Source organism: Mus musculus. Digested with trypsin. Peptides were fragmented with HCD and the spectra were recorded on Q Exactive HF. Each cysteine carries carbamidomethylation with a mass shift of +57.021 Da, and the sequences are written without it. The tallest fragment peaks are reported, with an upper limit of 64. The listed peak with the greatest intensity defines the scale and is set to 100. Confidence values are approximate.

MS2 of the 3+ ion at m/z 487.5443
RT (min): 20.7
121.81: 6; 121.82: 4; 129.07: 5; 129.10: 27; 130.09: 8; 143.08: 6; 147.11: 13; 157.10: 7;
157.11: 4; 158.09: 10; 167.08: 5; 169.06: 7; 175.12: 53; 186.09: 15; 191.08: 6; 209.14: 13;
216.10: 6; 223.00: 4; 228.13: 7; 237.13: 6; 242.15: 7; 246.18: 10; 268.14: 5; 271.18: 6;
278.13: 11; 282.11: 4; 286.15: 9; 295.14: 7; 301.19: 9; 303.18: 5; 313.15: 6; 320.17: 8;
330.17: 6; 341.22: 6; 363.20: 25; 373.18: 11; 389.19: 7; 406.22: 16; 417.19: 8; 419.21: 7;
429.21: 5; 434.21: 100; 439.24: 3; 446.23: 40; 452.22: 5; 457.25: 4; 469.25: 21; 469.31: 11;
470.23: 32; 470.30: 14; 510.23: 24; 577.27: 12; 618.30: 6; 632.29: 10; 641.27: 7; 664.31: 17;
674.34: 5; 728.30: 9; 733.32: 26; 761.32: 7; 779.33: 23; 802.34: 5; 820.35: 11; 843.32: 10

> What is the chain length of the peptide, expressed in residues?
12 residues in total.

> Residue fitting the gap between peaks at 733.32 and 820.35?
The difference is 87.03, which corresponds to serine (S), residue mass 87.03.

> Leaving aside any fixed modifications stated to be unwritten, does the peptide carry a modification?
Yes. The peptide carries the following: oxidation on M9.

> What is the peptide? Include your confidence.
  RYNPSDSMM[Oxidation]STR 0.98

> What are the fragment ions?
[(157.11, "y_1-H2O"), (158.09, "y_1-NH3"), (175.12, "y_1"), (320.17, "b_2"), (363.20, "y_3"), (406.22, "a_3"), (417.19, "b_3-NH3"), (434.21, "b_3"), (446.23, "y_4-CH4SO"), (510.23, "y_4"), (577.27, "y_5-CH4SO"), (618.30, "b_5"), (641.27, "y_5"), (664.31, "y_6-CH4SO"), (728.30, "y_6"), (733.32, "b_6"), (779.33, "y_7-CH4SO"), (802.34, "b_7-H2O"), (820.35, "b_7"), (843.32, "y_7")]

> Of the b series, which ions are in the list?
b2, b3, b5, b6 and b7.